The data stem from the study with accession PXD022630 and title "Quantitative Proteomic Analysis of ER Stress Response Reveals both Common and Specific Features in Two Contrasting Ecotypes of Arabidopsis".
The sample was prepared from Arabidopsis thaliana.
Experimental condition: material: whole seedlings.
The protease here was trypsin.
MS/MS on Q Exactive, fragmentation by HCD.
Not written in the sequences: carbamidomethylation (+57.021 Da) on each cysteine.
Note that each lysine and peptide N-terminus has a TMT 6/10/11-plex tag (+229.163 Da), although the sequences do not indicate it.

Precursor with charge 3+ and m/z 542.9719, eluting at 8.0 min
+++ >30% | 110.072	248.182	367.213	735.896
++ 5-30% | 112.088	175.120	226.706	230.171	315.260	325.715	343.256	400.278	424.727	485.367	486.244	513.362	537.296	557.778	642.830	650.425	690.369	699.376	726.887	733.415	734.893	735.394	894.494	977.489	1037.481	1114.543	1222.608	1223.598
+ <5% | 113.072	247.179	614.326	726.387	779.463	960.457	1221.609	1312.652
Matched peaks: [(110.072, "immonium H"), (112.088, "immonium R-NH3"), (175.120, "y1"), (230.171, "intact tag"), (315.260, "a1"), (325.715, "b4++"), (343.256, "b1"), (424.727, "y7++"), (485.367, "a3"), (513.362, "b3"), (537.296, "prec-NH3+++"), (557.778, "y9++"), (642.830, "y11++"), (650.425, "b4"), (726.887, "b11++"), (779.463, "b5"), (960.457, "y8-NH3"), (977.489, "y8"), (1114.543, "y9")]
First choice: LLGHEVEAQM[Oxidation]VR (uncertain, 50%)